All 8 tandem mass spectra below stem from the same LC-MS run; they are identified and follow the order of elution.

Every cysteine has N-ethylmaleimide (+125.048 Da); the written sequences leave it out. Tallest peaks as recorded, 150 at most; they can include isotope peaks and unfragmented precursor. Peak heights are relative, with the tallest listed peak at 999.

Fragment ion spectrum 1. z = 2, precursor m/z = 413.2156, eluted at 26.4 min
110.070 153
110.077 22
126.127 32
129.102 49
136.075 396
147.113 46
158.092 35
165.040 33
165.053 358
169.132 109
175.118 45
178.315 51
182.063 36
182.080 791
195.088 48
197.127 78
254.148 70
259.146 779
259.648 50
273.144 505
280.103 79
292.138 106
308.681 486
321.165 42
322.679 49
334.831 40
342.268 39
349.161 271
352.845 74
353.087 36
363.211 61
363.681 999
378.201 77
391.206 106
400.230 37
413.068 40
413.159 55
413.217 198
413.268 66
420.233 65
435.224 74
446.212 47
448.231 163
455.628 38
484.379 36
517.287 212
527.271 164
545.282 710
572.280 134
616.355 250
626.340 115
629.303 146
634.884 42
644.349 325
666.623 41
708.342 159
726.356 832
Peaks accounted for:
mz,ion
110.070,immonium H
136.075,immonium Y
169.132,a2+
182.080,y1+
195.088,int. GH
197.127,b2+
254.148,b3+
273.144,b6++
292.138,int. PGH
322.679,b7++
349.161,int. PGHG
363.211,a4+
363.681,y7++
378.201,y3+
391.206,b4+
413.217,precursor++
420.233,a5+
435.224,y4+
446.212,int. PGHGP
448.231,b5+
517.287,a6+
527.271,b6-H2O+
545.282,b6+
572.280,y5+
616.355,a7+
626.340,b7-H2O+
629.303,y6+
644.349,b7+
726.356,y7+
Likeliest peptide: VPGHGPVY [99%]
Modifications: none
Explained intensity: 72%
Order not fixed by the main ion series: none

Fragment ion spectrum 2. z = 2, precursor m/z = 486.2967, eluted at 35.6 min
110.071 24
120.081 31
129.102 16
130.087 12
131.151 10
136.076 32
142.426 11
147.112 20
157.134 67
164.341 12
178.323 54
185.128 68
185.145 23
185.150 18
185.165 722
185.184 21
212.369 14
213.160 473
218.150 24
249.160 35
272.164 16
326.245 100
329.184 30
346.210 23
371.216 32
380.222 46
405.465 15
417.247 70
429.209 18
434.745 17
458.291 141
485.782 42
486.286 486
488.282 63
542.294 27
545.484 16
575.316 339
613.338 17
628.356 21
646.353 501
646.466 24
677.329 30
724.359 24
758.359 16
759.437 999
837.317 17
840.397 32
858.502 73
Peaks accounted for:
mz,ion
129.102,y1-H2O+
130.087,y1-NH3+
147.112,y1+
157.134,int. LA-CO
185.128,int. LA
185.165,a2+
213.160,b2+
218.150,y2+
326.245,b3+
329.184,y3-NH3+
346.210,y3+
371.216,y8-H2O++
380.222,y8++
417.247,y4+
488.282,y5+
575.316,y6+
646.353,y7+
759.437,y8+
858.502,y9+
Likeliest peptide: LVLASAAQAK [99%]
Modifications: none
Explained intensity: 75%
Order not fixed by the main ion series: none

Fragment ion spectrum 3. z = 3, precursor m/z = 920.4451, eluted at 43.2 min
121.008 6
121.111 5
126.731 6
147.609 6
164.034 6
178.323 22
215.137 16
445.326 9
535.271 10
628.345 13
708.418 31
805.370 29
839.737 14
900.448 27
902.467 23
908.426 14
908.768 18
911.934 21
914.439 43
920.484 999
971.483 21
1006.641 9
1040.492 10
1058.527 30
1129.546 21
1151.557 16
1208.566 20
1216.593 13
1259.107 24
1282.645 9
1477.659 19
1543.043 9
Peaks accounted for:
mz,ion
215.137,a2+
628.345,y6+
839.737,y26+++
900.448,y9+
914.439,precursor-H2O+++
971.483,y10+
1040.492,y11-H2O+
1058.527,y11+
1129.546,y12+
1151.557,y24++
1208.566,y25++
1216.593,y13+
1259.107,y26++
1282.645,b12+
1477.659,y16+
Likeliest peptide: ELTNGTSMHLVVSSSSASASNAHGSSIK [90%]
Modifications: none
Explained intensity: 19%
Order not fixed by the main ion series: E1-L2, G5-V12, S20-A22, H23-K28

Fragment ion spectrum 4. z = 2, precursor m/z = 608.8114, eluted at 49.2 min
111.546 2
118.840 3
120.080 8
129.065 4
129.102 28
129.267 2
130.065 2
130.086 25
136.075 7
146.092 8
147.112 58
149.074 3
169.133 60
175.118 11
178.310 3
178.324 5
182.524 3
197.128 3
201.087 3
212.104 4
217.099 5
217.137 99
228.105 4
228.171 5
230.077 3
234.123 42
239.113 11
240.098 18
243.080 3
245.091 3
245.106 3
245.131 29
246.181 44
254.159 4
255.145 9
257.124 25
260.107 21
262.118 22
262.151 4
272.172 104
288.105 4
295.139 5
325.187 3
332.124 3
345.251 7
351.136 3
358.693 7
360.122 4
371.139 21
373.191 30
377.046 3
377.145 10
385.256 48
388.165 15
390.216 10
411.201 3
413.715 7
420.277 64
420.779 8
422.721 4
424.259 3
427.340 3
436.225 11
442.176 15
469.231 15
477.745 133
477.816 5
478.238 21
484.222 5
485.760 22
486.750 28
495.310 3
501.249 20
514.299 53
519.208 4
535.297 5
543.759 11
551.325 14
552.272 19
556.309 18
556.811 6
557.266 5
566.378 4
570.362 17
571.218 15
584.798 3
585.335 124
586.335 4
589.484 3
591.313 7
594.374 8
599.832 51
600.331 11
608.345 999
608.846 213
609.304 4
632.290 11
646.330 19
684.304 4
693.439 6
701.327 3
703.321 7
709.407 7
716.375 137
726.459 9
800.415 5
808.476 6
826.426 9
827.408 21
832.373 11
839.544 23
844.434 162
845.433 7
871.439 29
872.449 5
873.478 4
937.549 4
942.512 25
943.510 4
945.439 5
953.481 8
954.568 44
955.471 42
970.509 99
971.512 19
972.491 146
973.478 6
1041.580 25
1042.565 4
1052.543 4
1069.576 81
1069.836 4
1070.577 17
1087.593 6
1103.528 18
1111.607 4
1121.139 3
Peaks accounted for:
mz,ion
175.118,y1+
201.087,int. AE
217.137,a2+
245.131,b2+
254.159,y2-H2O+
255.145,y2-NH3+
257.124,int. QQ
260.107,int. MQ
272.172,y2+
358.693,y6++
373.191,b3+
385.256,y3+
388.165,int. MQQ
413.715,y7-H2O++
422.721,y7++
477.745,y8-H2O++
478.238,y8-NH3++
484.222,b4-NH3+
486.750,y8++
501.249,b4+
514.299,y4+
519.208,int. MQQM
543.759,y9-NH3++
552.272,y9++
585.335,y5+
586.335,y5+ M+1
632.290,b5+
703.321,b6+
716.375,y6+
826.426,y7-H2O+
827.408,y7-NH3+
832.373,b7+
844.434,y7+
845.433,y7+ M+1
955.471,y8-NH3+
972.491,y8+
1103.528,y9+
Likeliest peptide: LMQQMAEIPR [99%]
Modifications: none
Explained intensity: 36%
Order not fixed by the main ion series: none
Probable co-eluting peptide: NFDLRPGAVVK (2+), giving y1+ 147.112, y2+ 246.181, b2+ 262.118, y3+ 345.251, b3+ 377.145, y6+ 570.362, b5+ 646.330, y7+ 726.459, y8+ 839.544, b8+ 871.439, y9+ 954.568, b9+ 970.509, b10+ 1069.576

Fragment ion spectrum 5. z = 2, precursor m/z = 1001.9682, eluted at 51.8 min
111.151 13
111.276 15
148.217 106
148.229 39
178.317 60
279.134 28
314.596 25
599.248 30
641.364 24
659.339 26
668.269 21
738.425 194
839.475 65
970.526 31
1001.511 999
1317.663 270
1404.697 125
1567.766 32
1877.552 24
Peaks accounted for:
mz,ion
599.248,b5+
641.364,y5+
659.339,y11++
668.269,b6-H2O+
738.425,y6+
839.475,y7+
970.526,y8+
1317.663,y11+
1404.697,y12+
1567.766,y13+
Likeliest peptide: YASNYSPSYMTPPQQIR [90%]
Modifications: none
Explained intensity: 38%
Order not fixed by the main ion series: Y1-N4, P7-Y9, P13-R17

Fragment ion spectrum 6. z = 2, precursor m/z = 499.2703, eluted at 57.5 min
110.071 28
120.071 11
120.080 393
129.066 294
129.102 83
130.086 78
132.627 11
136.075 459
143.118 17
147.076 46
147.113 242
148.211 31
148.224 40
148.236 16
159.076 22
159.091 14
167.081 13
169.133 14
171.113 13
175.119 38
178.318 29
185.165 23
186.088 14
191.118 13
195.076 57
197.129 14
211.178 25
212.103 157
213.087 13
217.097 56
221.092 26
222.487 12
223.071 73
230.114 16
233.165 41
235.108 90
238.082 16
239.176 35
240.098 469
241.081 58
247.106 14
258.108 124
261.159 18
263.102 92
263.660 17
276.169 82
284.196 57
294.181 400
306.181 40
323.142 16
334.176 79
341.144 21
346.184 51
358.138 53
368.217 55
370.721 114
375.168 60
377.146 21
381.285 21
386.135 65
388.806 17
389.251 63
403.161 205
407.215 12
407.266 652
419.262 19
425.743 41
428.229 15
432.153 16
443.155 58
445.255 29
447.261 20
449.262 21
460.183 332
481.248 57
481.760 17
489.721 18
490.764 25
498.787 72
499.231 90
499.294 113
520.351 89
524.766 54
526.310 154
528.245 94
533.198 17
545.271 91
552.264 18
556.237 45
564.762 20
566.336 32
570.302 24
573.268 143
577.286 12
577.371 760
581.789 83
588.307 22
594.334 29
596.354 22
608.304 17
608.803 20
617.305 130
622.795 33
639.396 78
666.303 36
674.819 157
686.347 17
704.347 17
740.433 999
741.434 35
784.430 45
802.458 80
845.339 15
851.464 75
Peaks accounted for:
mz,ion
120.080,immonium F
129.102,y1-H2O+
130.086,y1-NH3+
136.075,immonium Y
143.118,int. GI-CO
147.113,y1+
171.113,int. GI
221.092,int. YG
230.114,a2+
233.165,int. LF-CO
240.098,b2-H2O+
241.081,b2-NH3+
258.108,b2+
261.159,int. LF
276.169,y2-H2O+
284.196,int. GIL
294.181,y2+
334.176,int. YGI
370.721,y6++
403.161,b3-H2O+
407.266,y3+
447.261,int. YGIL
460.183,b4-H2O+
490.764,precursor-NH3++
520.351,y4+
573.268,b5-H2O+
577.371,y5+
686.347,b6-H2O+
740.433,y6+
741.434,y6+ M+1
851.464,y7-NH3+
Likeliest peptide: EQYGILFK [99%]
Modifications: none
Explained intensity: 62%
Order not fixed by the main ion series: E1-Q2

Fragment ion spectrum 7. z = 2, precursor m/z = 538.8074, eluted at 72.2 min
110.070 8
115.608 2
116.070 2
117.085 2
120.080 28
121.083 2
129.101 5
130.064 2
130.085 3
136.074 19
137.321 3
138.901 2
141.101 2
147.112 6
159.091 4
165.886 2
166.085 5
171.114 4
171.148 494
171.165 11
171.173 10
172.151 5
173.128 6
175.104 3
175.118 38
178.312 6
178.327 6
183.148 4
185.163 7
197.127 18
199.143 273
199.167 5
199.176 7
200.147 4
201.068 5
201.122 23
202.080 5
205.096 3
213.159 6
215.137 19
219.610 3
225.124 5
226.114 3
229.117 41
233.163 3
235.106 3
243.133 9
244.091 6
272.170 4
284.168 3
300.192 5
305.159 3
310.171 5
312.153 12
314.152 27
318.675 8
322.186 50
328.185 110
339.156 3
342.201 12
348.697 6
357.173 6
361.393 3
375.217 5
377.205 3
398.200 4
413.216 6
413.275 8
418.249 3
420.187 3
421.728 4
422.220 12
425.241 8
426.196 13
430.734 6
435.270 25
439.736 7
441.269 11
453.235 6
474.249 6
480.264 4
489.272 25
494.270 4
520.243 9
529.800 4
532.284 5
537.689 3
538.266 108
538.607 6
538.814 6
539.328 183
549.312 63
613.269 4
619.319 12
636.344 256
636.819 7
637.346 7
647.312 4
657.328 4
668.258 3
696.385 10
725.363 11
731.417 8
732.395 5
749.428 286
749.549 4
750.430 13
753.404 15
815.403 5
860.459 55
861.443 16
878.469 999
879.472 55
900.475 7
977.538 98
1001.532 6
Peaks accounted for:
mz,ion
120.080,immonium F
121.083,immonium F M+1
171.148,a2+
172.151,a2+ M+1
173.128,int. LS-CO
175.118,y1+
199.143,b2+
200.147,b2+ M+1
201.122,int. LS
202.080,int. SN
215.137,int. EL-CO
225.124,int. EL-H2O
229.117,int. VE
243.133,int. EL
300.192,a3+
305.159,y2-NH3+
310.171,b3-H2O+
318.675,y5++
322.186,y2+
328.185,b3+
342.201,int. VEL
375.217,y6++
413.275,a4+
430.734,y7-H2O++
435.270,y3+
439.736,y7++
441.269,b4+
480.264,y8-H2O++
489.272,y8++
529.800,precursor-H2O++
532.284,y4-NH3+
549.312,y4+
619.319,y5-NH3+
636.344,y5+
637.346,y5+ M+1
731.417,y6-H2O+
732.395,y6-NH3+
749.428,y6+
750.430,y6+ M+1
860.459,y7-H2O+
861.443,y7-NH3+
878.469,y7+
879.472,y7+ M+1
977.538,y8+
Likeliest peptide: VVELSNLFR [99%]
Modifications: none
Explained intensity: 81%
Order not fixed by the main ion series: none

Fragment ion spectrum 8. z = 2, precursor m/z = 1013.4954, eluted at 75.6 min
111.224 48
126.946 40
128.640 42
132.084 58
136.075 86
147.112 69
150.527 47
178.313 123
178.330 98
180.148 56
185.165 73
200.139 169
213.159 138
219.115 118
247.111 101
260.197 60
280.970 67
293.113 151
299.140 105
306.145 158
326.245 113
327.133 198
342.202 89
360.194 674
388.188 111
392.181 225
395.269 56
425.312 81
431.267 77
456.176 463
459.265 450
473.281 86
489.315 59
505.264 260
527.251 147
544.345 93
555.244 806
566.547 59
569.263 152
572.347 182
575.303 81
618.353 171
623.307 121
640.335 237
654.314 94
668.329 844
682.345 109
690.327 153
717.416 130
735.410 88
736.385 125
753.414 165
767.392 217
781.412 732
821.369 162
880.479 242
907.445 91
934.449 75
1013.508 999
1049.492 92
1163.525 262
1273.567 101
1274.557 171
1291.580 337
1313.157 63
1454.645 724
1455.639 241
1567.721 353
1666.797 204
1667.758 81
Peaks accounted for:
mz,ion
136.075,immonium Y
147.112,y1+
185.165,a2+
213.159,b2+
260.197,y2+
360.194,b3+
431.267,a4+
459.265,b4+
473.281,int. LM[+15.9949]VL
572.347,b5+
575.303,y5+
690.327,y6+
735.410,b6+
821.369,y7+
934.449,y8+
1163.525,y10+
1273.567,y11-H2O+
1274.557,y11-NH3+
1291.580,y11+
1454.645,y12+
1455.639,y12+ M+1
1567.721,y13+
1666.797,y14+
Likeliest peptide: VLM[+15.9949]VLYQNDIMDEDAIK [99%]
Modifications: oxidation on M3
Explained intensity: 35%
Order not fixed by the main ion series: V1-L2, N8-D9, E13-A15

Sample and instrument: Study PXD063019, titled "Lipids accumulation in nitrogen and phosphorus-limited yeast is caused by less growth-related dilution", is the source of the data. The study covers Yarrowia lipolytica and Rhodotorula toruloides. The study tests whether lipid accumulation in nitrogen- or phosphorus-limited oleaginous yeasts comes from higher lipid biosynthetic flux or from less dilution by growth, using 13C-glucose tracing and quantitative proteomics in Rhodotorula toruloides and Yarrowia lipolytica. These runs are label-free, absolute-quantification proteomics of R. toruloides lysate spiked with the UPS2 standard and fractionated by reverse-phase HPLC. Cryomilled cells lysed in SDS, reduced, NEM-alkylated, methanol-chloroform precipitated, UPS2 spiked, LysC/trypsin digested, medium-pH reverse-phase fractionated into 24 fractions; label-free DDA on nLC-1200 with Orbitrap Fusion Lumos, 90-min gradient. Experimental condition: strain: IFO0880; material: cells; method: label-free data-dependent acquisition, Orbitrap Fusion Lumos. Digestion protease: trypsin. Frag. method: HCD.